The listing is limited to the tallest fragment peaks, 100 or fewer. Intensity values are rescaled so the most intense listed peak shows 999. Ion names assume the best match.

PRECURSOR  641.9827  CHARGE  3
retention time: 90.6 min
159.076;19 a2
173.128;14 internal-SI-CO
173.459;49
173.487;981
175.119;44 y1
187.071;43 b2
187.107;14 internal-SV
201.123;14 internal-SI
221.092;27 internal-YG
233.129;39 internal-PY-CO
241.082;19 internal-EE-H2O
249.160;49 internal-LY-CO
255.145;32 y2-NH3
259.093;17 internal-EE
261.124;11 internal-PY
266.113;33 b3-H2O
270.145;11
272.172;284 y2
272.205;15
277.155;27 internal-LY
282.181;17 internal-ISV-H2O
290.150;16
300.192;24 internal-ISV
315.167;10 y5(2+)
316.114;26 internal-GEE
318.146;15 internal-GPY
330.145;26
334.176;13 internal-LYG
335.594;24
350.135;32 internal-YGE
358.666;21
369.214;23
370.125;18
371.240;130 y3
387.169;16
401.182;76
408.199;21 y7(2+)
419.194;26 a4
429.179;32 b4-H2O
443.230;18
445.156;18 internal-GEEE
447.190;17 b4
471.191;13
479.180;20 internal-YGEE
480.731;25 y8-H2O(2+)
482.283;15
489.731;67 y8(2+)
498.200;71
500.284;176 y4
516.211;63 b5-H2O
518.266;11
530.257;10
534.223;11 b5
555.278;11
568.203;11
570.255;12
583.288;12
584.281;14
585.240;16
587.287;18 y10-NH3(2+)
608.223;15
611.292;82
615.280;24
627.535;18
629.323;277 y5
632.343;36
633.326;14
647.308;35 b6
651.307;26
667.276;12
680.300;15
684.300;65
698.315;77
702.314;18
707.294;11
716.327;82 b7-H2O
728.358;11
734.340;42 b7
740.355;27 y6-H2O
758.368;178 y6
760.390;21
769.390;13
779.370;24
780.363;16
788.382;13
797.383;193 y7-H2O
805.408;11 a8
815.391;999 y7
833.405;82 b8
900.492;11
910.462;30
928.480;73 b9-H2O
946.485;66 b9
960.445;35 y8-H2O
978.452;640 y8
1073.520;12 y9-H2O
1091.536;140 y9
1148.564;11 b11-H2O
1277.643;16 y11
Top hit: EGPYSISVLYGEEEVPR
Certainty: 0.99
Monoisotopic mass: 1922.9262 Da
Neutral mass: 1922.926 Da

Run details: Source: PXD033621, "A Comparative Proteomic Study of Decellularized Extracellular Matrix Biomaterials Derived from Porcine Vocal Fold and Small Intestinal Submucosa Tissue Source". In terms of species, the sample is from Sus scrofa. The study compares the proteomes of decellularized extracellular matrix (dECM) biomaterials from two porcine tissue sources. Native vocal fold tissue, vocal fold dECM, and a commercial small intestinal submucosa dECM were each analysed in six runs. Proteins were cut into peptides with trypsin. Mass spectrometer used: Orbitrap Fusion.